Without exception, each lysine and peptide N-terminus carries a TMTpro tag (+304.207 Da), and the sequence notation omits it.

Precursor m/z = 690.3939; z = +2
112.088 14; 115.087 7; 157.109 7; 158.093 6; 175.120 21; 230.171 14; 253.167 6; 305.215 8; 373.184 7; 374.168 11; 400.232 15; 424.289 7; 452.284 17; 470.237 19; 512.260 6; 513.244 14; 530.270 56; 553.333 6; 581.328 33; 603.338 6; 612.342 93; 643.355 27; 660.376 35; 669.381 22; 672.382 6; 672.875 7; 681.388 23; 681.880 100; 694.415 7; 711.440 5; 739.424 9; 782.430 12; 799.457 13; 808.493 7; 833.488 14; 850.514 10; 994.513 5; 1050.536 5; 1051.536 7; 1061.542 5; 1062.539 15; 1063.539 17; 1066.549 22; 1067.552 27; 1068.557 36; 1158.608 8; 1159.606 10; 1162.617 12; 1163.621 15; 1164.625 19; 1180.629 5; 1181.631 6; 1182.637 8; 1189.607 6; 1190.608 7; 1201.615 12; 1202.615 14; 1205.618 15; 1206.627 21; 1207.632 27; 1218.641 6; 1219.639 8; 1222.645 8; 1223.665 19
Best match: FELRPGSGGR, very high
Modified residues: only the fixed ones
Formula: C54[13C]7H99N17[15N]2O17
Error: +6.6 ppm
Intensity explained: 38%
Cleavages seen: 5 of 9
Protein: 5-oxoprolinase (Oplah, Q8K010)
Taxon: Mus musculus
Observed mass: 1378.773 Da
Order taken from the database: P5-G9
Annotation:
175.120  y1
530.270  y6
799.457  y8
400.232  y8^2
452.284  b1
581.328  b2
694.415  b3
850.514  b4
603.338  b9^2
157.109  y1-18
158.093  y1-17
512.260  y6-18
513.244  y6-17
782.430  y8-17
833.488  b4-17
424.289  a1
553.333  a2
681.388  prec-18^2
681.880  prec-17^2
112.088  immonium R-17
305.215  whole tag

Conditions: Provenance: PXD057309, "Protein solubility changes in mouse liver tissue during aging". Biological source: Mus musculus. Liver fractions run on short gels, in-gel trypsin digestion, TMT 18-plex labelling, pooled, basic pH reverse-phase offline fractionation, nano C18 acidic LC-MS/MS (90 min) in data-dependent HCD mode. Conditions of this sample: run type: fraction series; material: liver; fraction: 48. The protein sample was treated with trypsin for digestion. Spectra were recorded on Orbitrap Exploris 480 using HCD fragmentation.